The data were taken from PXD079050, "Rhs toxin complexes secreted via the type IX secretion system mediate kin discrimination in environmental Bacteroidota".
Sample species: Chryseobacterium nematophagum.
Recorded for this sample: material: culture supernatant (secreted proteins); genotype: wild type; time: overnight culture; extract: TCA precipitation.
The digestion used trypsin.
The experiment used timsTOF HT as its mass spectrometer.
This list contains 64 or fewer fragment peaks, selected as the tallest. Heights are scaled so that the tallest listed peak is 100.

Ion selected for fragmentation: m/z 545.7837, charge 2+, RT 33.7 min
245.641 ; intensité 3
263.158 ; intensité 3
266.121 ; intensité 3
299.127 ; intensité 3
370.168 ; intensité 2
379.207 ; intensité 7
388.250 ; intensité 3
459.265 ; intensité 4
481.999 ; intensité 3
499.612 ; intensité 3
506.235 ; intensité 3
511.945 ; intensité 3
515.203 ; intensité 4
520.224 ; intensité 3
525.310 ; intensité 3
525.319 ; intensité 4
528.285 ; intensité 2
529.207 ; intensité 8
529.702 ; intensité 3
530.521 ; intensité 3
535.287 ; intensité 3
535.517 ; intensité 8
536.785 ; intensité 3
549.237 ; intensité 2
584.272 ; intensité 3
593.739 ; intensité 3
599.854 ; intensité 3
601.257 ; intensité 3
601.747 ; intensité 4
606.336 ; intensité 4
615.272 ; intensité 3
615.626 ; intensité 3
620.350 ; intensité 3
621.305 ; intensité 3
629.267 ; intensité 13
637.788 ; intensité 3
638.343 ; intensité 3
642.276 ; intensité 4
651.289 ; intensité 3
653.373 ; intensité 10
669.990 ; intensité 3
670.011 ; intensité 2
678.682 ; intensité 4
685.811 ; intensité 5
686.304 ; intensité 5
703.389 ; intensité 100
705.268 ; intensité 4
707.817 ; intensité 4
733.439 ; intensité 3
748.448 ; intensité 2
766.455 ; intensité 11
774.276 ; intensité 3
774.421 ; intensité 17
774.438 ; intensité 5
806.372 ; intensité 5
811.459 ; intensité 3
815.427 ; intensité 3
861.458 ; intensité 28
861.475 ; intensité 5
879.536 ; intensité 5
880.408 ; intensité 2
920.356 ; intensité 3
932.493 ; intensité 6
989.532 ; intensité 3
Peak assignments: 703.389 -> y6; 861.458 -> y8; 774.421 -> y7; 379.207 -> y7-17^2; 932.493 -> y9; 459.265 -> y4; 606.336 -> y5; 536.785 -> precursor-18^2; 370.168 -> b5-18
Sequences that fit: {"TGASAPFNLGR": "near certain"}
PTMs: none
Formula: C47H75N15O15
Precursor mass error: -3.5 ppm
Explained intensity: 45%
Bond coverage: 6 of 10
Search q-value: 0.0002
From protein: Zinc metalloprotease (D1632_04510, A0A3M7LD45)
Position in protein: 225-235
Protein's organism: Chryseobacterium nematophagum
Precursor neutral mass: 1089.553 Da